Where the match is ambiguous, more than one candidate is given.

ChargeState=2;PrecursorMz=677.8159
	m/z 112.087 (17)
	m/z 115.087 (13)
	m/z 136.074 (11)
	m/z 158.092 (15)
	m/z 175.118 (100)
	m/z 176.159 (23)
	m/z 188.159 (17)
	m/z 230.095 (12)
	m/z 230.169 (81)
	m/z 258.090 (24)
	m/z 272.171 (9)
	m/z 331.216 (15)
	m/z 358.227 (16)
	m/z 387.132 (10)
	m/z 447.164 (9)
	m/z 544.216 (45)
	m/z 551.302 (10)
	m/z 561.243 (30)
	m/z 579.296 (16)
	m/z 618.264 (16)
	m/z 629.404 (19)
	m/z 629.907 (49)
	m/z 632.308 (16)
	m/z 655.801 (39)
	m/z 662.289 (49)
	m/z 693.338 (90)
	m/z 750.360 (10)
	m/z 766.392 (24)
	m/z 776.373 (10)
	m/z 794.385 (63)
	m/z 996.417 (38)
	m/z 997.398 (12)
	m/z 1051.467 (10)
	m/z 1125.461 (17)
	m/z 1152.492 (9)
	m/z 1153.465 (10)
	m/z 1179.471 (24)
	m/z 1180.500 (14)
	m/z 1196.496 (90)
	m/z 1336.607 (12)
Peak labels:
  175.118 y1
  693.338 b4
  230.169 intact tag
  794.385 b5
  662.289 y5
  544.216 y4-NH3
  561.243 y4
  258.090 internal PC(cam)
  766.392 a5
  112.087 imm R-NH3
  358.227 b1
  158.092 y1-NH3
  1180.500 b8
  230.095 internal PC(cam)-CO
  997.398 y8
  136.074 imm Y
  1051.467 b7
  776.373 b5-H2O
  387.132 internal PC(cam)E
  447.164 y3-NH3
Putative peptide: (tmt)-QGYN(deam)TPC(cam)ER (strong) / (tmt)-Q(deam)GYNTPC(cam)ER (very weak)
Positional isomers that this scan does not fully resolve.
Modified residues: a TMT 6/10/11-plex tag on the N-terminus, deamidation on N4 and carbamidomethylation on C7 | Chemical formula: C53[13C]4H88N15[15N]O20S | Monoisotopic mass: 1353.6186 Da | Bond coverage: 5 of 8 | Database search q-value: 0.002 | Protein match: Thyroglobulin type-1 domain-containing protein (NEMVEDRAFT_v1g107313, A7S7C3) | Position in protein: 120-128 | Observed mass: 1353.617 Da | Order not fixed by the main ion series: G2-N4, P6-C7

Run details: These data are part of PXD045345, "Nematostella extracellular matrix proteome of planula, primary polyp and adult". Sampled organism(s): Nematostella vectensis. Sample conditions: material: decellularized mesoglea (extracellular matrix). Digestion: trypsin. Tandem mass spectra were obtained on Q Exactive.